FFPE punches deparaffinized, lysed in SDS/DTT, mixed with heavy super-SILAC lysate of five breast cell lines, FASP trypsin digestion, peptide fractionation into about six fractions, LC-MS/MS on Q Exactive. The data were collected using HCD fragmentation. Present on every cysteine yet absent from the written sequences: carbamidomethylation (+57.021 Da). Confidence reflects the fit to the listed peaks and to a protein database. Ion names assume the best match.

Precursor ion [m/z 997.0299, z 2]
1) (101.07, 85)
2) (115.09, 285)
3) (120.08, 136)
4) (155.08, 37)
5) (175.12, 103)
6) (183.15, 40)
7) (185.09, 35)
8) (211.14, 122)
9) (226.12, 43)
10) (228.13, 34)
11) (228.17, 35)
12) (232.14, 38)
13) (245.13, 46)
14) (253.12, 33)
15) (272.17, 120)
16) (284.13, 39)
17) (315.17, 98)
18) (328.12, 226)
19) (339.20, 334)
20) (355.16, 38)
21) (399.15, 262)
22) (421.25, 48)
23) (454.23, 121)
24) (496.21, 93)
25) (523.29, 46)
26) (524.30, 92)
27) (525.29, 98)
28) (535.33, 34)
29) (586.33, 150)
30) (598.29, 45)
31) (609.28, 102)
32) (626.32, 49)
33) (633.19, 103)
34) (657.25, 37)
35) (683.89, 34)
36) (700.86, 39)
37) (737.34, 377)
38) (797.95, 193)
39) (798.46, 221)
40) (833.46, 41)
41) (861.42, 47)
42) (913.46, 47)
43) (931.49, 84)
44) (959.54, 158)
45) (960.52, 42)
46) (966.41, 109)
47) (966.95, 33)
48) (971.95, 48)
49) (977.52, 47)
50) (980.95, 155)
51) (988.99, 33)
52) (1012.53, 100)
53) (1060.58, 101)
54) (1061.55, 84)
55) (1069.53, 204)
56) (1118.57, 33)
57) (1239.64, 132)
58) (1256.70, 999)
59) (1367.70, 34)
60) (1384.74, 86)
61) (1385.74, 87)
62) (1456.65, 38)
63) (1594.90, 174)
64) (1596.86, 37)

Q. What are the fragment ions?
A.
175.12: y1
232.14: y2
959.54: y8
1060.58: y9
1256.70: y11
1384.74: y12
1594.90: y14
797.95: y14²⁺
833.46: y15²⁺
328.12: b3
399.15: b4
496.21: b5
609.28: b6
737.34: b7
683.89: y12-H2O²⁺
185.09: a2
183.15: int(PL-CO)
211.14: int(PL)
226.12: int(QP)
284.13: int(PDA)
339.20: int(PLQ)
101.07: imm(Q)
120.08: imm(F)
798.46: y14²⁺ isotope
1385.74: y12 isotope

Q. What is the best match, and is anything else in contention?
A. DPDAPLQPVTPLQLFEGR (0.99)

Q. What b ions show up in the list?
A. b3, b4, b5, b6 and b7.

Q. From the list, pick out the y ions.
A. y1, y2, y8, y9, y11, y12, y14 and y15.

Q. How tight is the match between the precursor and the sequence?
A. Since the calculated m/z is 997.0231, the error works out to +6.8 ppm.